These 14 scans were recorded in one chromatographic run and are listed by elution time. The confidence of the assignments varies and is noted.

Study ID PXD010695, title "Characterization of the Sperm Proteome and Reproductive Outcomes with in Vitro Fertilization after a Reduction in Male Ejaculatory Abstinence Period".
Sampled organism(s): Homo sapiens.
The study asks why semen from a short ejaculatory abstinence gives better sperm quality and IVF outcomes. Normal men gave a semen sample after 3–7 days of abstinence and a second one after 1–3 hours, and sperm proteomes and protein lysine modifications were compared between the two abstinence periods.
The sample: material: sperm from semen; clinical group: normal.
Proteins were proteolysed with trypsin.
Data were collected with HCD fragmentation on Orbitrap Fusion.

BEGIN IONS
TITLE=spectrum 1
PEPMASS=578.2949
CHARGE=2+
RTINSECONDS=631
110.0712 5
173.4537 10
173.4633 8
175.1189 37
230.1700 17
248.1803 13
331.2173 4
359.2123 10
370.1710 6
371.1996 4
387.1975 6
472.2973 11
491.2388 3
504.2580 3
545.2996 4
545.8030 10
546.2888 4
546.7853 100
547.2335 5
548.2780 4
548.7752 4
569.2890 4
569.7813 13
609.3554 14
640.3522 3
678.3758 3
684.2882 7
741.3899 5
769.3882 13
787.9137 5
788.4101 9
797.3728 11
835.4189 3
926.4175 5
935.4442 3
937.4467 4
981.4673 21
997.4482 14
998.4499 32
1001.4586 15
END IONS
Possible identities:
#1 [TMT6plex]-ELHC[Carbamidomethyl]PDR: 99%
Explained peaks: 110.0712 = imm. H, 175.1189 = y1, 230.1700 = tag ion, 331.2173 = a1, 359.2123 = b1, 370.1710 = y3-NH3, 387.1975 = y3, 472.2973 = b2, 491.2388 = b6^2, 547.2335 = y4, 569.2890 = parent-H2O^2, 569.7813 = parent-NH3^2, 609.3554 = b3, 684.2882 = y5, 741.3899 = a4, 769.3882 = b4, 797.3728 = y6, 981.4673 = b6

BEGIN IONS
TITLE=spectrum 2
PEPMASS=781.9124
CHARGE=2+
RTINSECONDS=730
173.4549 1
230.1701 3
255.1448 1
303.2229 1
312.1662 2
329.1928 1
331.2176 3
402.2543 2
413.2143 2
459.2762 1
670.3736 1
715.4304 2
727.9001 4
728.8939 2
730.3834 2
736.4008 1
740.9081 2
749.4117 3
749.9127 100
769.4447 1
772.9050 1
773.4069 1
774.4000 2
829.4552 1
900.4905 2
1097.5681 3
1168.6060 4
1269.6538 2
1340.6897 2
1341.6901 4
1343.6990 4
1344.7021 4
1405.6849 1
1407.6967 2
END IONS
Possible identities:
#1 [TMT6plex]-TAGGM[Oxidation]AVAGTATGPR: 90%
Explained peaks: 230.1701 = tag ion, 255.1448 = y2-NH3, 303.2229 = a1, 312.1662 = y3-NH3, 329.1928 = y3, 331.2176 = b1, 402.2543 = b2, 413.2143 = y4-NH3, 459.2762 = b3, 670.3736 = b6-CH4SO, 730.3834 = y8, 749.9127 = parent-CH4SO^2, 769.4447 = b7-CH4SO, 772.9050 = parent-H2O^2, 773.4069 = parent-H2O^2 isotope, 829.4552 = y9, 900.4905 = y10, 1097.5681 = y13-CH4SO, 1168.6060 = y14-CH4SO

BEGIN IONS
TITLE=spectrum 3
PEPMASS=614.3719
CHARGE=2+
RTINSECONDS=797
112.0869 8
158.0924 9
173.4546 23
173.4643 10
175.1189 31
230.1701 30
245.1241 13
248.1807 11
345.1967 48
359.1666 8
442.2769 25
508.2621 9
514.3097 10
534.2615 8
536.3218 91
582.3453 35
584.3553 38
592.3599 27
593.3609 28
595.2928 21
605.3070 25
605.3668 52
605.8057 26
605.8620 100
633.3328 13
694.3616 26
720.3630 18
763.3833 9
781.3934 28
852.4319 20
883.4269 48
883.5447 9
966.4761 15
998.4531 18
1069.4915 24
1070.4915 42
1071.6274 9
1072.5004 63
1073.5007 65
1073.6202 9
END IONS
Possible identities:
#1 [TMT6plex]-DAVALRPTR: 85%
Explained peaks: 112.0869 = imm. R-NH3, 158.0924 = y1-NH3, 175.1189 = y1, 230.1701 = tag ion, 345.1967 = b1, 442.2769 = y8^2, 605.3668 = parent-H2O^2, 605.8620 = parent-NH3^2, 883.5447 = y8
Further peaks fit a co-eluting peptide: [TMT6plex]-DYSVSANSR/2 at m/z 614.31, with 508.2621 = b2, 534.2615 = y5, 595.2928 = b3, 633.3328 = y6, 694.3616 = b4, 720.3630 = y7, 781.3934 = b5, 852.4319 = b6, 883.4269 = y8, 966.4761 = b7

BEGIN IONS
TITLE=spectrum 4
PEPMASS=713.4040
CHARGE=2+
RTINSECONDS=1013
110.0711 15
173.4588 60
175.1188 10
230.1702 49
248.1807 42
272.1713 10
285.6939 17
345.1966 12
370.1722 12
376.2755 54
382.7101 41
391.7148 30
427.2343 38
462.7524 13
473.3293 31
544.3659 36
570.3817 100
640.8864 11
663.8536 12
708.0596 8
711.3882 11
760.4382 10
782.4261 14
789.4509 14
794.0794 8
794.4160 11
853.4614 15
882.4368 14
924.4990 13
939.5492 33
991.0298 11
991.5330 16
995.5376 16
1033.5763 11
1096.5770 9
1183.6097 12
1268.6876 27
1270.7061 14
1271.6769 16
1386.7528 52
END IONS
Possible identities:
#1 [TMT6plex]-YSSVSEPAK[TMT6plex]: 90%
Explained peaks: 230.1702 = tag ion, 376.2755 = y1, 544.3659 = y3, 760.4382 = y5, 882.4368 = b6, 1033.5763 = y8

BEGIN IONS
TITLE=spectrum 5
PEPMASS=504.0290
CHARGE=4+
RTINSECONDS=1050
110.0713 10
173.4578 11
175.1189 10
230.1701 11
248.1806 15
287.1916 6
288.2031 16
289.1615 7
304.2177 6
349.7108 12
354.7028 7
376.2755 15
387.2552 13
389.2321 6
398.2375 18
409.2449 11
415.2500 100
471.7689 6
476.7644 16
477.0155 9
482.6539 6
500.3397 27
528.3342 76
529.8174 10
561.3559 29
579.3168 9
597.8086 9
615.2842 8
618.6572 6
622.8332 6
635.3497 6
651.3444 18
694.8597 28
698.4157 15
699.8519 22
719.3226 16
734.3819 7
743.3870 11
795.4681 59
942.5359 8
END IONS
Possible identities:
#1 [TMT6plex]-GQLPSGSSQFPHGQK[TMT6plex]: 99%
Explained peaks: 110.0713 = imm. H, 230.1701 = tag ion, 287.1916 = b1, 349.7108 = y4^2, 376.2755 = y1, 387.2552 = a2, 398.2375 = y5^2, 415.2500 = b2, 471.7689 = y6^2, 500.3397 = a3, 528.3342 = b3, 561.3559 = y3, 579.3168 = y8^2, 622.8332 = y9^2, 651.3444 = y10^2, 694.8597 = y11^2, 698.4157 = y4, 734.3819 = y12-H2O^2, 743.3870 = y12^2, 795.4681 = y5, 942.5359 = y6

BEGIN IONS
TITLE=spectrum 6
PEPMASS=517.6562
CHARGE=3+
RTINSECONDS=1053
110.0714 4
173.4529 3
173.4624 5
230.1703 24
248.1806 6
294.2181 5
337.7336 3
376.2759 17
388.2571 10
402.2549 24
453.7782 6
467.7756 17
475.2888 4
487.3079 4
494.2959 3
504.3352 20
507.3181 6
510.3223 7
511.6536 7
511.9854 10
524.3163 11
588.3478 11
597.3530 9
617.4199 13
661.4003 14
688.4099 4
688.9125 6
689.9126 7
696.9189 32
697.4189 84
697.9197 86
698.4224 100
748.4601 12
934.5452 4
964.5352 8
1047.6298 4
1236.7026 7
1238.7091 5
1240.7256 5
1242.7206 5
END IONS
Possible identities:
#1 [TMT6plex]-K[TMT6plex]SEMLQK[TMT6plex]: 99%
Explained peaks: 230.1703 = tag ion, 294.2181 = b1^2, 337.7336 = b2^2, 376.2759 = y1, 402.2549 = b3^2, 467.7756 = b4^2, 487.3079 = y2-NH3, 504.3352 = y2, 511.6536 = parent-H2O^3, 511.9854 = parent-NH3^3, 524.3163 = b5^2, 588.3478 = b6^2, 617.4199 = y3, 748.4601 = y4, 934.5452 = b4, 964.5352 = y6, 1047.6298 = b5

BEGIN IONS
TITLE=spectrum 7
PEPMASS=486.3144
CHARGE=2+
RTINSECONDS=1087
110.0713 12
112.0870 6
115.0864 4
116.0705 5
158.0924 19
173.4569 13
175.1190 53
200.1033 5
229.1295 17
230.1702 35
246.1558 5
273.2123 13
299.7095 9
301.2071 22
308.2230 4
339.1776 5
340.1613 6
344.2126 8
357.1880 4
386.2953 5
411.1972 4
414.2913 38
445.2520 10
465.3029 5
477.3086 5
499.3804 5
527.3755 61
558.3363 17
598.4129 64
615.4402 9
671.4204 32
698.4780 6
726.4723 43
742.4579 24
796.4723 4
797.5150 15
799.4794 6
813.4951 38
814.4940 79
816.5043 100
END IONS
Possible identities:
#1 [TMT6plex]-ALLAQAR: 99%
Explained peaks: 112.0870 = imm. R-NH3, 158.0924 = y1-NH3, 175.1190 = y1, 200.1033 = AQ internal, 229.1295 = y2-NH3, 230.1702 = tag ion, 246.1558 = y2, 273.2123 = a1, 301.2071 = b1, 357.1880 = y3-NH3, 386.2953 = a2, 414.2913 = b2, 445.2520 = y4, 477.3086 = parent-H2O^2, 499.3804 = a3, 527.3755 = b3, 558.3363 = y5, 598.4129 = b4, 671.4204 = y6, 698.4780 = a5, 726.4723 = b5, 797.5150 = b6

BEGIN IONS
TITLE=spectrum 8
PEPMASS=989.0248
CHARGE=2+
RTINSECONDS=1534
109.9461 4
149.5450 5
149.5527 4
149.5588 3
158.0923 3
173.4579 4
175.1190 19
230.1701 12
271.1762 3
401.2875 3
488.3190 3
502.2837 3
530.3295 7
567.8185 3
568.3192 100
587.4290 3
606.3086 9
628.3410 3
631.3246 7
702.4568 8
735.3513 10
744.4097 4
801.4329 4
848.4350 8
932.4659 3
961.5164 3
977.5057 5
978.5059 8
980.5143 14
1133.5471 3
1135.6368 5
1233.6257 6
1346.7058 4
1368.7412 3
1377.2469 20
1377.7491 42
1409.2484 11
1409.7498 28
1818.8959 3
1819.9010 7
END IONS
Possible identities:
#1 [TMT6plex]-GSQELGMSNVQELSLR: 90%
Explained peaks: 158.0923 = y1-NH3, 175.1190 = y1, 230.1701 = tag ion, 271.1762 = y2-NH3, 488.3190 = y4, 502.2837 = b3, 631.3246 = b4, 744.4097 = b5, 801.4329 = b6, 932.4659 = b7, 1133.5471 = b9, 1233.6257 = y11, 1346.7058 = y12

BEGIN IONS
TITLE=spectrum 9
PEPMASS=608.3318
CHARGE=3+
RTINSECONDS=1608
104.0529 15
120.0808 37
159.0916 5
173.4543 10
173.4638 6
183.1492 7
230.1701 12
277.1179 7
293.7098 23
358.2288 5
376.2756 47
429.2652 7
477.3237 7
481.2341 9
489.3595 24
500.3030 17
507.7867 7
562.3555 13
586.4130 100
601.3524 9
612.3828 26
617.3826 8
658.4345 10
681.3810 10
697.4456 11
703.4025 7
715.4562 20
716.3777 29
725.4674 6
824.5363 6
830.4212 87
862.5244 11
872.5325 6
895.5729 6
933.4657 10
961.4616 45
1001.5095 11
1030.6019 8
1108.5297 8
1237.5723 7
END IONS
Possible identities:
#1 [TMT6plex]-QAATDNMFEPLK[TMT6plex]: 99%
Explained peaks: 104.0529 = imm. M, 120.0808 = imm. F, 230.1701 = tag ion, 277.1179 = FE internal, 293.7098 = y3^2, 358.2288 = b1, 376.2756 = y1, 429.2652 = b2, 489.3595 = y2, 500.3030 = b3, 586.4130 = y3, 601.3524 = b4, 697.4456 = y4-H2O, 715.4562 = y4, 716.3777 = b5, 830.4212 = b6, 862.5244 = y5, 933.4657 = a7, 961.4616 = b7, 1108.5297 = b8, 1237.5723 = b9
Further peaks fit a co-eluting peptide: [TMT6plex]-TLTIVDTGIGM[Oxidation]TK[TMT6plex]/3 at m/z 608.69, with 477.3237 = y2, 658.4345 = b4, 681.3810 = y4, 872.5325 = b6, 1030.6019 = b8

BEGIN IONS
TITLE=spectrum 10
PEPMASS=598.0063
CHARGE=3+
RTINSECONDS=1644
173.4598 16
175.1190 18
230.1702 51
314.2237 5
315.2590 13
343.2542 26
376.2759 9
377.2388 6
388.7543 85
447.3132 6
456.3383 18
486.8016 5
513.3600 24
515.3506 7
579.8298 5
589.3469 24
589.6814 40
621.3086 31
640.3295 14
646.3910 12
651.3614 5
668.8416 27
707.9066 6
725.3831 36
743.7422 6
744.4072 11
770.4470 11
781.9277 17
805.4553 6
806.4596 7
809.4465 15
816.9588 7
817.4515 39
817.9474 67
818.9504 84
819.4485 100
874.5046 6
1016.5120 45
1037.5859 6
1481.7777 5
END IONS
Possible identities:
#1 [TMT6plex]-LLGPC[Carbamidomethyl]MDIMK[TMT6plex]R: 99%
Explained peaks: 175.1190 = y1, 230.1702 = tag ion, 315.2590 = a1, 343.2542 = b1, 388.7543 = y4^2, 456.3383 = b2, 513.3600 = b3, 515.3506 = y2-NH3, 640.3295 = y8^2, 646.3910 = y3-NH3, 668.8416 = y9^2, 725.3831 = y10^2, 770.4470 = b5, 809.4465 = b10^2, 874.5046 = y5-NH3, 1016.5120 = b7

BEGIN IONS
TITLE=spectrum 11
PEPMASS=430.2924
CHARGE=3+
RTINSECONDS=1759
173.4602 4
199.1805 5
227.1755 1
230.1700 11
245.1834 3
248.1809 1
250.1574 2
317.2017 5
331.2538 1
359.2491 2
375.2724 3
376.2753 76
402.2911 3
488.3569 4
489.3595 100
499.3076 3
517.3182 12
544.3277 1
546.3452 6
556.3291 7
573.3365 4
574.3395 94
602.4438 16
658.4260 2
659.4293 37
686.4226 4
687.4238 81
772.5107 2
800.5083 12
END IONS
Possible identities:
#1 [TMT6plex]-SLSGLILK[TMT6plex]: 99%
Explained peaks: 199.1805 = LI-CO internal, 227.1755 = LI internal, 230.1700 = tag ion, 245.1834 = y2^2, 317.2017 = b1, 359.2491 = y1-NH3, 376.2753 = y1, 402.2911 = a2, 489.3595 = y2, 499.3076 = b3-H2O, 517.3182 = b3, 546.3452 = a4, 556.3291 = b4-H2O, 574.3395 = b4, 602.4438 = y3, 659.4293 = a5, 687.4238 = b5, 772.5107 = a6, 800.5083 = b6

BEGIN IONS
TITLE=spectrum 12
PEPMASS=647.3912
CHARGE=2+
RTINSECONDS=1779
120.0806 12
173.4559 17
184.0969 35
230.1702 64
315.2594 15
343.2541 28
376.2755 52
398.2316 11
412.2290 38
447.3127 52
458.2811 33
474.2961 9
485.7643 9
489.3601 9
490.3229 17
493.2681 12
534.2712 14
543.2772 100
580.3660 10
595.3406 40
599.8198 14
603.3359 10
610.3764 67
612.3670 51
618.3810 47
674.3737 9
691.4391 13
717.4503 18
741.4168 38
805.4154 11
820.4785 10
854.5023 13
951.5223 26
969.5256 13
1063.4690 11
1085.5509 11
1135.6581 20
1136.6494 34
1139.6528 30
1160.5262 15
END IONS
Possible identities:
#1 [TMT6plex]-MLEAMIK[TMT6plex]: 50%
#2 [TMT6plex]-LMEAMIK[TMT6plex]: 40%
The peaks leave doubt about the order of one residue pair.
Explained peaks (top candidate): 230.1702 = tag ion, 376.2755 = y1, 458.2811 = y6-H2O^2, 474.2961 = b2, 489.3601 = y2, 603.3359 = b3, 674.3737 = b4, 691.4391 = y4, 805.4154 = b5, 820.4785 = y5

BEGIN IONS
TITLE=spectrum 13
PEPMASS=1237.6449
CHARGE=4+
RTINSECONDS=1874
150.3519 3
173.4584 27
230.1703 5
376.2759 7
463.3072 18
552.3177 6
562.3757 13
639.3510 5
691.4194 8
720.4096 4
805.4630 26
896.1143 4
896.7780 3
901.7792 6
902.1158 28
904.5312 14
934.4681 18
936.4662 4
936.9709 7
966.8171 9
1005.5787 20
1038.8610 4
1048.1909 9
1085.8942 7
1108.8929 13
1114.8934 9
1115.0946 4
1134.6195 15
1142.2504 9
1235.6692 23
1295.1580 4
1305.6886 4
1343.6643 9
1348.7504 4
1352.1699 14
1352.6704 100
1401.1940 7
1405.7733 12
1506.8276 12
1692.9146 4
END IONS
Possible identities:
#1 [TMT6plex]-SC[Carbamidomethyl]K[TMT6plex]PETSGPPQEDK[TMT6plex]SGSEDPPPFLSVTGLTETVNEVSK[TMT6plex]: 99%
Explained peaks: 230.1703 = tag ion, 376.2759 = y1, 463.3072 = y2, 552.3177 = PPPFL internal, 562.3757 = y3, 639.3510 = PPPFLS internal, 691.4194 = y4, 805.4630 = y5, 902.1158 = b19^3, 904.5312 = y6, 934.4681 = b20^3, 936.4662 = b13^2, 936.9709 = b13^2 isotope, 966.8171 = b21^3, 1005.5787 = y7, 1048.1909 = b23^3, 1085.8942 = b24^3, 1114.8934 = b25^3, 1115.0946 = b14^2, 1134.6195 = y8, 1235.6692 = y9, 1295.1580 = b18^2, 1305.6886 = b8, 1343.6643 = b19-H2O^2, 1348.7504 = y10, 1352.6704 = b19^2, 1401.1940 = b20^2, 1405.7733 = y11, 1506.8276 = y12, 1692.9146 = y14

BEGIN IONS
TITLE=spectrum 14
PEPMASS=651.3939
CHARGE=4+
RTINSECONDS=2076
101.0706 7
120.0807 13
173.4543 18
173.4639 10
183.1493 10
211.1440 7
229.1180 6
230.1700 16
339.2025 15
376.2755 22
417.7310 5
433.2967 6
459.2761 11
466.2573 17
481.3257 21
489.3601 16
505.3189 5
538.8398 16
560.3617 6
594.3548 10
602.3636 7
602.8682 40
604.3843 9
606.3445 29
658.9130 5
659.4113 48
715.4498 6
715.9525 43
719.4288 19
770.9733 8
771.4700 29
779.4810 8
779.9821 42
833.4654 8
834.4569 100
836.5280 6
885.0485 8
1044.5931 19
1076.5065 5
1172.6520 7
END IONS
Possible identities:
#1 [TMT6plex]-QTFIDPLQLLQDK[TMT6plex]DLK[TMT6plex]: 99%
Explained peaks: 101.0706 = imm. Q, 120.0807 = imm. F, 183.1493 = PL-CO internal, 211.1440 = PL internal, 229.1180 = ID internal, 230.1700 = tag ion, 339.2025 = PLQ internal, 376.2755 = y1, 459.2761 = b2, 481.3257 = y4^2, 489.3601 = y2, 538.8398 = y5^2, 594.3548 = y6-NH3^2, 602.8682 = y6^2, 604.3843 = y3, 606.3445 = b3, 659.4113 = y7^2, 715.9525 = y8^2, 719.4288 = b4, 770.9733 = y9-H2O^2, 771.4700 = y9-NH3^2, 779.9821 = y9^2, 834.4569 = b5, 836.5280 = y10^2, 885.0485 = y11^2, 1044.5931 = b7, 1172.6520 = b8